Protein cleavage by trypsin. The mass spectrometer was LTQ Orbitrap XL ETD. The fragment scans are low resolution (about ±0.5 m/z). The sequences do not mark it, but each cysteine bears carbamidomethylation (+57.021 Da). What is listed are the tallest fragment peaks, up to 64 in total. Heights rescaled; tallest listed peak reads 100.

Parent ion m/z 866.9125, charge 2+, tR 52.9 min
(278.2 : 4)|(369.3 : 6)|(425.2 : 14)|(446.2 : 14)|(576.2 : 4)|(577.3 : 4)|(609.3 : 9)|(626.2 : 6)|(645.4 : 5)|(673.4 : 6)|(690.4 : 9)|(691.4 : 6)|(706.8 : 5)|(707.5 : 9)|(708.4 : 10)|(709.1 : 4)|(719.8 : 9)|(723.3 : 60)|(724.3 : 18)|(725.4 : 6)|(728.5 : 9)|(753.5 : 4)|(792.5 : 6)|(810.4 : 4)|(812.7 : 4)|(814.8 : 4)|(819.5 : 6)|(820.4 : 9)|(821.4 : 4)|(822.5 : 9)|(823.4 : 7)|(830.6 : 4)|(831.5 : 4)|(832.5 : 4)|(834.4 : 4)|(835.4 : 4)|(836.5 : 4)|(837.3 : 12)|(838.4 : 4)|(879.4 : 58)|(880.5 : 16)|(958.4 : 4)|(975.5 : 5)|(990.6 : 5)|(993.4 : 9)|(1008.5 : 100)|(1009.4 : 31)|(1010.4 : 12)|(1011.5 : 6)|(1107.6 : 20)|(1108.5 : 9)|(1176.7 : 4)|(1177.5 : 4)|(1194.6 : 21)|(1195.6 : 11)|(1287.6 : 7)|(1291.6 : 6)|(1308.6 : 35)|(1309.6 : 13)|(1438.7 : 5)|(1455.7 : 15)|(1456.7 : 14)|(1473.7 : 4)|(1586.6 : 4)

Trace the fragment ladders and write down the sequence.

The precursor at m/z 866.9125, charge 2+, has a neutral mass of 1731.810 Da.

Start at 19.018 (water plus a proton) and follow the y series from the C-terminus:
y ion 446.2: +427.2 = unidentified residues
y ion 609.3: +163.1 = Y
y ion 723.3: +114.0 = N
y ion 822.5: +99.2 = V
y ion 879.4: +56.9 = G
y ion 1008.5: +129.1 = E
y ion 1107.6: +99.1 = V
y ion 1194.6: +87.0 = S
y ion 1308.6: +114.0 = N
y ion 1455.7: +147.1 = F
Beyond the last y ion, up to the whole peptide (MH+): 277.1 = possibly N + Y (order not shown)

b series (read from the N-terminus; start 1.007, a proton):
b2 278.2: +277.2 = possibly N + Y (order not shown)
b3 425.2: +147.0 = F
b5 626.2: +201.0 = possibly N + S (order not shown)
b ion 1287.6: +661.4 = unidentified residues
b ion 1473.7: +186.1 = possibly W, or A + D, or E + G, or S + V (order not shown)
b ion 1586.6: +112.9 = L/I
Last b ion to whole peptide (MH+, less water): 128.2 = K/Q

Result: (277.2 Da)FNSVEGVNY(186.1 Da)L(K/Q), incomplete where a mass is shown. Leu and Ile weigh the same, so both are written L.

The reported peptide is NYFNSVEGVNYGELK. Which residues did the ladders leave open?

Gap 277.2 -> NY (277.106)
Gap 186.1 -> GE (186.064)
The whole peptide comes to 1731.810 Da, against 1731.810 measured.

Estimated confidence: secure
Peak annotations: y4+ at 446.2, y5+ at 609.3, y6+ at 723.3, y7+ at 822.5, y8+ at 879.4, y9+ at 1008.5, y10+ at 1107.6, y11+ at 1194.6, y12+ at 1308.6, y13+ at 1455.7, y13++ at 728.5, b2+ at 278.2, b3+ at 425.2, b5+ at 626.2, b11+ at 1287.6, b13+ at 1473.7, b14+ at 1586.6, y9-H2O+ at 990.6, y11-H2O+ at 1176.7, y12-NH3+ at 1291.6, y13-NH3+ at 1438.7, b6-NH3+ at 708.4, b7-NH3+ at 837.3, b9-NH3+ at 993.4, y6+ isotope at 724.3, b7-NH3+ isotope at 838.4, y8+ isotope at 880.5, y9+ isotope at 1009.4, y10+ isotope at 1108.5, y11+ isotope at 1195.6, y12+ isotope at 1309.6, y13+ isotope at 1456.7